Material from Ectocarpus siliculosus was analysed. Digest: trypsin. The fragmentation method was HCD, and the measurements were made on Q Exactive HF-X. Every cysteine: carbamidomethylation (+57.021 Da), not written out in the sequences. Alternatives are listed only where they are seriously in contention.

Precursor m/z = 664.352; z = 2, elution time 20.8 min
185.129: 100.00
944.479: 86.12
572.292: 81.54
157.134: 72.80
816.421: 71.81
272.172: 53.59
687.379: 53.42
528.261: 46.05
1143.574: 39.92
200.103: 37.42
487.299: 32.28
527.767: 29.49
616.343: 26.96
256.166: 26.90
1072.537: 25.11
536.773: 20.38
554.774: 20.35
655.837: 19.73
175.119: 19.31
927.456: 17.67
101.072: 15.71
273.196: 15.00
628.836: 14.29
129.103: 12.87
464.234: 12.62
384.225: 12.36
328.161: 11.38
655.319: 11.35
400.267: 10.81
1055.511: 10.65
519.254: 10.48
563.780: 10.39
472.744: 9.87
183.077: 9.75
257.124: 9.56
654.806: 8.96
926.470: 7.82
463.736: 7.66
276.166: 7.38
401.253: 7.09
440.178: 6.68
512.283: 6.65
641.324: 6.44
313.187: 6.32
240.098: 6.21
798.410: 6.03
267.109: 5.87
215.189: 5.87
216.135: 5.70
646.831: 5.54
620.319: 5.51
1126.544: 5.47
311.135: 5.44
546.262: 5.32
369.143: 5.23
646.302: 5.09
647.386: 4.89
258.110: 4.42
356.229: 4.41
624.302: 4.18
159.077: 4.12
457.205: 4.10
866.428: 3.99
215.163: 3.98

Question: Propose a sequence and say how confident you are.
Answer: ALAQQEAESKPR
P(correct): 99%
Other possibilities: none found

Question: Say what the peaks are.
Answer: Imm-Q 101.07, a2 157.13, y1 175.12, b2 185.13, int(AQ) 200.10, int(SK) 216.14, int(QE-H2O) 240.10, b3 256.17, int(QQ) 257.12, int(QE) 258.11, y2 272.17, int(LAQ) 313.19, int(AQQ) 328.16, a4 356.23, b4 384.23, y3 400.27, int(AQQE) 457.21, y8-H2O++ 463.74, y8-NH3++ 464.23, y8++ 472.74, y4 487.30, b5 512.28, y9-H2O++ 527.77, y9-NH3++ 528.26, y9++ 536.77, y10-NH3++ 563.78, y10++ 572.29, y5 616.34, y11-NH3++ 620.32, b6-NH3 624.30, y11++ 628.84, b6 641.32, precursor-NH3++ 655.84, y6 687.38, y7-H2O 798.41, y7 816.42, y8-H2O 926.47, y8-NH3 927.46, y8 944.48, y9-NH3 1055.51, y9 1072.54, y10-NH3 1126.54, y10 1143.57

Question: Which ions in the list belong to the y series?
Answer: y1, y2, y3, y4, y5, y6, y7, y8, y9, y10 and y11.

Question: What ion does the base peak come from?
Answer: m/z 185.129 = b2; the first 2 residues (AL), charge 1+.

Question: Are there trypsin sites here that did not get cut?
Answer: The peptide contains none.

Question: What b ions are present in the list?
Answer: b2, b3, b4, b5 and b6.